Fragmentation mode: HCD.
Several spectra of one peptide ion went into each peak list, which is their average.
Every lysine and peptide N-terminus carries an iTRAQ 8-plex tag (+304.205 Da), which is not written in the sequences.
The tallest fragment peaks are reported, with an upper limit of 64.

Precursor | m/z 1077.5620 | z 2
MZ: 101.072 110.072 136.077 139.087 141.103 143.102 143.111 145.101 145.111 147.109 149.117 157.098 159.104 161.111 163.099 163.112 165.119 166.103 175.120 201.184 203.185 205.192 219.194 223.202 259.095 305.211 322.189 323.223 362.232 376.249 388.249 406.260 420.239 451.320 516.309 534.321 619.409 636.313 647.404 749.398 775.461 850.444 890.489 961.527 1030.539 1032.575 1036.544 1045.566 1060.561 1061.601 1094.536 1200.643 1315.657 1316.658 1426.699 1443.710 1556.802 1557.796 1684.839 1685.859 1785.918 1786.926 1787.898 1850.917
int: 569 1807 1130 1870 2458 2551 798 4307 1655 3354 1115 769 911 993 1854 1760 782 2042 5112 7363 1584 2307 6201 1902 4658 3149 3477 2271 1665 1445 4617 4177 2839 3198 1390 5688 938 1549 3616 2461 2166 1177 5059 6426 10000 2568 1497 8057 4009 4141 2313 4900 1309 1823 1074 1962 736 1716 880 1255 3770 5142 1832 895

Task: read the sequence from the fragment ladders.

The precursor's neutral mass is 2153.109 Da, given m/z 1077.5620 and charge 2+.

y series, read from the C-terminus, starting from water plus a proton (19.018):
y1 175.120: +156.102 = R
y2 322.189: +147.069 = F
y? 636.313: +314.124 = a gap, perhaps Q + W
y? 749.398: +113.085 = L/I
y? 850.444: +101.046 = T
y? 1094.536: +244.092 = a gap, perhaps M(+15.99) + P
Difference between MH+ and the last y ion: 1059.58 = an unassigned stretch

For the b series, read from the N-terminus and start from a proton (1.007):
b1 406.260: +405.253 = T with the terminal +304.21
b2 534.321: +128.061 = Q
b3 647.404: +113.083 = L/I
b4 775.461: +128.057 = Q
b5 890.489: +115.028 = D
b6 961.527: +71.038 = A

The complement of y 1094.536 lies 99.06 from b 961.527: V

These steps get as far as TQLQDAV[244.092]TL[314.124]FR, leaving the gaps open. Read L as L or I.

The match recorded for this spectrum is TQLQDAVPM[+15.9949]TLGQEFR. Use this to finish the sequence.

The gap of 244.092 is PM[+15.9949], calculated 244.088.
The gap of 314.124 is GQE, calculated 314.123.
The peptide's calculated mass is 2153.109 Da.

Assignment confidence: 99%
Interpreted peaks: 1030.539 -> y9-CH4SO, 1045.566 -> precursor-CH4SO²⁺, 961.527 -> b6, 534.321 -> b2, 175.120 -> y1, 890.489 -> b5, 1200.643 -> y11-CH4SO, 406.260 -> b1, 647.404 -> b3, 322.189 -> y2, 305.211 -> cleaved tag, 749.398 -> y6, 1094.536 -> y9, 775.461 -> b4, 1443.710 -> y13-CH4SO, 1316.658 -> y12-CH4SO 13C, 636.313 -> y5, 516.309 -> b2-H2O, 1315.657 -> y12-CH4SO, 850.444 -> y7, 619.409 -> a3, 1556.802 -> y14-CH4SO, 101.072 -> Imm-Q